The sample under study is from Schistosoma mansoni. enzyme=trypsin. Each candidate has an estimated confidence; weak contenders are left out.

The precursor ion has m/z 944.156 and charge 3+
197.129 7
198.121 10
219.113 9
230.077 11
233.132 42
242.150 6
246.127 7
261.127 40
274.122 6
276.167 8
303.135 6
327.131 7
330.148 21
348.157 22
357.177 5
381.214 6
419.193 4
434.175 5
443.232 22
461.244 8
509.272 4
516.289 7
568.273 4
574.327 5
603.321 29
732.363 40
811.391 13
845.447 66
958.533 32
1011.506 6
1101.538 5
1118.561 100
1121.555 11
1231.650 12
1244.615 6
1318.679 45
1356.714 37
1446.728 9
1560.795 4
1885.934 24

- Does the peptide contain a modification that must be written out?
  Yes, the peptide is modified: oxidation on M1 and carbamidomethylation on C16.

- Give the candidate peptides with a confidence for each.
  * M[Oxidation]LSIIQDKPNDLQSIC[Carbamidomethyl]ILESNINR | 0.99

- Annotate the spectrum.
    1118.561 y9
  845.447 y7
  1318.679 y11
  233.132 a2
  732.363 y6
  261.127 b2
  958.533 y8
  603.321 y5
  1885.934 y16
  443.232 b4-H2O
  348.157 b3
  330.148 b3-H2O
  1231.650 y10
  230.077 internal-ND
  1446.728 y12
  461.244 b4
  327.131 internal-PND
  516.289 y4
  246.127 internal-IC[Carbamidomethyl]-CO
  197.129 b2-CH4SO
  242.150 internal-IQ
  274.122 internal-IC[Carbamidomethyl]
  357.177 internal-IQD
  574.327 b5
  1101.538 y9-NH3
  568.273 internal-PNDLQ

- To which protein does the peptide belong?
  TROVE domain-containing protein (A0A5K4F375), residues 1635 to 1658; the same sequence is also encoded elsewhere (other genes: 2).